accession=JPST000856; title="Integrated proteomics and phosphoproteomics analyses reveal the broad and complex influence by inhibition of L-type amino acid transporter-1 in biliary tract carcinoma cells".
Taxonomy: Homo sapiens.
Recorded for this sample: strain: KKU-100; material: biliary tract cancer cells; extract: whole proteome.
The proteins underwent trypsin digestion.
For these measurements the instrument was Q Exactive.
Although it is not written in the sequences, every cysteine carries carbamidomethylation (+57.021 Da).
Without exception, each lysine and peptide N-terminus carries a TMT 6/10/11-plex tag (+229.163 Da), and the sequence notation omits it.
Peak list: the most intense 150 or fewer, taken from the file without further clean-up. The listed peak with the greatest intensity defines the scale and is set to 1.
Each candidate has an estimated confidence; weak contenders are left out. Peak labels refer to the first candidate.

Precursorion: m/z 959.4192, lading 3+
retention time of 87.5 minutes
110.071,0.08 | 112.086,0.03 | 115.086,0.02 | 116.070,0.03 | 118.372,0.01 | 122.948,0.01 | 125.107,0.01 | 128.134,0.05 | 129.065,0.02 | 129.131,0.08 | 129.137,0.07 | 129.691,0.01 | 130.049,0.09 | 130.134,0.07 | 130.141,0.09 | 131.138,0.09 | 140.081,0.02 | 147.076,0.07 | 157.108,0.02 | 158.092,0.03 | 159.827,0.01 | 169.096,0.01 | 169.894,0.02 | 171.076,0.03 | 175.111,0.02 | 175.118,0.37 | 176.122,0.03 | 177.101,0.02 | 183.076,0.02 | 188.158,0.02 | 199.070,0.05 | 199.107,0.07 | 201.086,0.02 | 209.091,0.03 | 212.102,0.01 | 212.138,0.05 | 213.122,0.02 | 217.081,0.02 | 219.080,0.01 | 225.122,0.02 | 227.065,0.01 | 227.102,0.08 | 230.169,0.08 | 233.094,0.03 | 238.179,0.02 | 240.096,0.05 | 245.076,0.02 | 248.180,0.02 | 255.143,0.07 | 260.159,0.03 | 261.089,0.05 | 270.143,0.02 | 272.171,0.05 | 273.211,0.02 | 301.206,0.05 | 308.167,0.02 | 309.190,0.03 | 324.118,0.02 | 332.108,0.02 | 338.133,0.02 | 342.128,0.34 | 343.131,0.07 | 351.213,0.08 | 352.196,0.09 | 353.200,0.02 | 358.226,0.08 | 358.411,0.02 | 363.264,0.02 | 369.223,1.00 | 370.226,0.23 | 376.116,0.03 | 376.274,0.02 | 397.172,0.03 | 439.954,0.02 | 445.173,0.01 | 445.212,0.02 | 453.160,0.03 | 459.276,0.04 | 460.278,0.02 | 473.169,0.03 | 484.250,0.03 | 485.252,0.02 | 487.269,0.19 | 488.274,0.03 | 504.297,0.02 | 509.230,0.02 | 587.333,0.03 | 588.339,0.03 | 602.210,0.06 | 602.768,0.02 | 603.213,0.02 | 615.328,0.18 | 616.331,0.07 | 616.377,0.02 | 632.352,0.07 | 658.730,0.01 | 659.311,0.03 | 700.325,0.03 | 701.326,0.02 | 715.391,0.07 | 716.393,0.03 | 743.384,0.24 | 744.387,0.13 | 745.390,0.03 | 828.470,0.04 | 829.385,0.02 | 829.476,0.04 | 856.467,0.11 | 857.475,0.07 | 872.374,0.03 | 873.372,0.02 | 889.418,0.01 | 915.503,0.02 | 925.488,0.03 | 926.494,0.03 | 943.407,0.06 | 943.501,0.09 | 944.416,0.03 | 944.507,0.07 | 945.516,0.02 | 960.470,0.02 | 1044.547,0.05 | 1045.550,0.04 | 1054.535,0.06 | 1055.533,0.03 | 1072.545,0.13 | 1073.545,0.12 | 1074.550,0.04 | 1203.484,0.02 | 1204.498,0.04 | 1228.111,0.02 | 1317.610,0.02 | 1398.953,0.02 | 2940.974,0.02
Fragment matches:
m/z 175.118: y(1) +R
m/z 272.171: y(2) +P
m/z 369.223: y(3) +P
m/z 484.250: y(4) +D
m/z 700.325: y(6) +TD
m/z 872.374: y(8) +GD
m/z 943.407: y(9) +A
m/z 1203.484: y(11) +ME
m/z 301.206: b(1) +A
m/z 358.226: b(2) +G
m/z 487.269: b(3) +E
m/z 615.328: b(4) +Q
m/z 743.384: b(5) +Q
m/z 856.467: b(6) +L
m/z 943.501: b(7) +S
m/z 1072.545: b(8) +E
m/z 157.108: y(1)-H2O
m/z 158.092: y(1)-NH3
m/z 255.143: y(2)-NH3
m/z 351.213: y(3)-H2O
m/z 352.196: y(3)-NH3
m/z 925.488: b(7)-H2O
m/z 1054.535: b(8)-H2O
m/z 273.211: a(1)
m/z 459.276: a(3)
m/z 587.333: a(4)
m/z 715.391: a(5)
m/z 828.470: a(6)
m/z 915.503: a(7)
m/z 1044.547: a(8)
m/z 129.065: internal AG
m/z 183.076: internal EA-H2O
m/z 199.070: internal SE-H2O
m/z 199.107: internal EP-CO
m/z 201.086: internal EA
m/z 209.091: internal EP-H2O
m/z 217.081: internal SE
m/z 227.065: internal ED-H2O
m/z 227.102: internal EP
m/z 233.094: internal ME-CO
m/z 245.076: internal ED
m/z 261.089: internal ME
m/z 324.118: internal PED-H2O
m/z 332.108: internal DTD
m/z 342.128: internal PED
m/z 376.116: internal EDM
m/z 473.169: internal PEDM
m/z 602.210: internal PEDME
m/z 112.086: R-NH3 immonium
m/z 230.169: intact tag
m/z 128.134: tag reporter
m/z 129.131: tag reporter
m/z 129.137: tag reporter
m/z 130.134: tag reporter
m/z 130.141: tag reporter
m/z 131.138: tag reporter
m/z 176.122: y(1) isotope
m/z 343.131: internal PED isotope
m/z 353.200: y(3)-NH3 isotope
m/z 370.226: y(3) isotope
m/z 460.278: a(3) isotope
m/z 485.252: y(4) isotope
m/z 488.274: b(3) isotope
m/z 603.213: internal PEDME isotope
m/z 616.331: b(4) isotope
m/z 701.326: y(6) isotope
m/z 716.393: a(5) isotope
m/z 744.387: b(5) isotope
m/z 745.390: b(5) 2nd isotope
m/z 829.476: a(6) isotope
m/z 857.475: b(6) isotope
m/z 873.372: y(8) isotope
m/z 926.494: b(7)-H2O isotope
m/z 944.416: y(9) isotope
m/z 944.507: b(7) isotope
m/z 945.516: b(7) 2nd isotope
m/z 1045.550: a(8) isotope
m/z 1055.533: b(8)-H2O isotope
m/z 1073.545: b(8) isotope
m/z 1074.550: b(8) 2nd isotope
First choice: AGEQQLSEPEDMEMEAGDTDDPPR (0.99)
Modifications: only the fixed ones
Monoisotopic mass: 2875.2327 Da
Explained intensity: 82%
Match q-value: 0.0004
Species: Homo sapiens
Neutral mass: 2875.236 Da
Order not fixed by the main ion series: P9-E13, M14-E15, G17-D18, T19-D20